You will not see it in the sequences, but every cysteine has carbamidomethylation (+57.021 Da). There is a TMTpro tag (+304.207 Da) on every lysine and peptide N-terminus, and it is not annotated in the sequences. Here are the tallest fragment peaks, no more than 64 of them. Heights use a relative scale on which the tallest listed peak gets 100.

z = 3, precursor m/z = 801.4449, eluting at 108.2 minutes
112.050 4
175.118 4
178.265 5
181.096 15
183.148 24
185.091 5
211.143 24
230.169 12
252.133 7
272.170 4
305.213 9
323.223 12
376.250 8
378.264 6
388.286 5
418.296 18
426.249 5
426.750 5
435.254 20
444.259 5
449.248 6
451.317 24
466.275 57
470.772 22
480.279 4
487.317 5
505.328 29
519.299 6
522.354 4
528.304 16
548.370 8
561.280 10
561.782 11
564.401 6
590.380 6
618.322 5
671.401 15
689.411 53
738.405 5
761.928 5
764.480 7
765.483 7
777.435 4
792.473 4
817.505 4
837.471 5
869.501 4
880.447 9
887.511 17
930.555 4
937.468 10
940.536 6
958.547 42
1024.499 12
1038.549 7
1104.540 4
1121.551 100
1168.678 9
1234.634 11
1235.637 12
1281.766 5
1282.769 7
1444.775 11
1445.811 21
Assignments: 175.118 is y1, 272.170 is y2, 466.275 is y4, 880.447 is y8, 937.468 is y9, 1024.499 is y10, 1121.551 is y11, 561.280 is y11++, 1234.634 is y12, 1444.775 is y14, 418.296 is b1, 505.328 is b2, 689.411 is b4, 887.511 is b6, 958.547 is b7, 1168.678 is b9, 1281.766 is b10, 449.248 is y4-NH3, 487.317 is b2-H2O, 671.401 is b4-H2O, 869.501 is b6-H2O, 940.536 is b7-H2O, 930.555 is a7, 183.148 is int PI-CO, 185.091 is int SP, 211.143 is int PI, 480.279 is int PTAPI, 305.213 is intact tag, 561.782 is y11++ 13C, 1235.637 is y12 13C, 1282.769 is b10 13C
Best candidate: LSPSPTAPILPSGPSTQ[Deamidated]PPPR
Match probability: 95%
Elemental formula: C102[13C]7H177N25[15N]2O33
Share of listed intensity explained: 66%
Cleavages seen: 13 of 20
Observed mass: 2401.313 Da
Stretches of unproven order: P3-S4, P5-T6, P8-I9, P14-Q17

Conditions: TMT-labelled peptides enriched for phosphopeptides (pS/pT/pY), fractionated, analysed by LC-MS with a 180 min gradient. Experimental condition: fraction: 1. Enzyme used for proteolysis: trypsin. Fragmentation: HCD.